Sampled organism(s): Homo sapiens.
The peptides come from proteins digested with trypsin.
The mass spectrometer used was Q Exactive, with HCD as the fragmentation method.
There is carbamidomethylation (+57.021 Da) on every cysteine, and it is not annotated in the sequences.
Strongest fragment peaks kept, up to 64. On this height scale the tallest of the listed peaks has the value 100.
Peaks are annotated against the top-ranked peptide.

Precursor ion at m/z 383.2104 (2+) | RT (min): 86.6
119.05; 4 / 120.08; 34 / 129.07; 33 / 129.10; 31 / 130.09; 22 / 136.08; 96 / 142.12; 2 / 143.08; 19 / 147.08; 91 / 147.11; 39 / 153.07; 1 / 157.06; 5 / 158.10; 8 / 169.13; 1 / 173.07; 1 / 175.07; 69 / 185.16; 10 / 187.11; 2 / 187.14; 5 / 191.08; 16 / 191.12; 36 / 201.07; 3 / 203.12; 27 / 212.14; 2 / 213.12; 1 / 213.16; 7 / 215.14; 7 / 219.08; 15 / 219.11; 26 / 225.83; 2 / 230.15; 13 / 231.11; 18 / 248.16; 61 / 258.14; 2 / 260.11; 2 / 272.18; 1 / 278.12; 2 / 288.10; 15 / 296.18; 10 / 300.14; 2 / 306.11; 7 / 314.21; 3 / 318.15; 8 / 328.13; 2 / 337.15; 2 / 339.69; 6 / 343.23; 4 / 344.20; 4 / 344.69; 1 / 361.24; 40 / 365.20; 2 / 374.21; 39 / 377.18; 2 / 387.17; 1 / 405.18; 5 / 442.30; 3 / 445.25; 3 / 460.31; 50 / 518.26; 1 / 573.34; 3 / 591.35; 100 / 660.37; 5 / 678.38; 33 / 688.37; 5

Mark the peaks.
147.11 y1 | 248.16 y2 | 361.24 y3 | 460.31 y4 | 591.35 y5 | 296.18 y5²⁺ | 678.38 y6 | 339.69 y6²⁺ | 175.07 b2 | 306.11 b3 | 405.18 b4 | 518.26 b5 | 129.10 y1-H2O | 130.09 y1-NH3 | 230.15 y2-H2O | 343.23 y3-H2O | 442.30 y4-H2O | 573.34 y5-H2O | 660.37 y6-H2O | 157.06 b2-H2O | 288.10 b3-H2O | 387.17 b4-H2O | 147.08 a2 | 278.12 a3 | 377.18 a4 | 374.21 precursor-H2O²⁺ | 185.16 internal-VL-CO | 187.14 internal-LT-CO | 191.08 internal-SM-CO | 201.07 internal-SM-H2O | 203.12 internal-MV-CO | 213.16 internal-VL | 215.14 internal-LT | 219.08 internal-SM | 231.11 internal-MV | 300.14 internal-SMV-H2O | 314.21 internal-VLT | 318.15 internal-SMV | 344.20 internal-MVL | 445.25 internal-MVLT

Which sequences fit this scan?
SSMVLTK [0.99]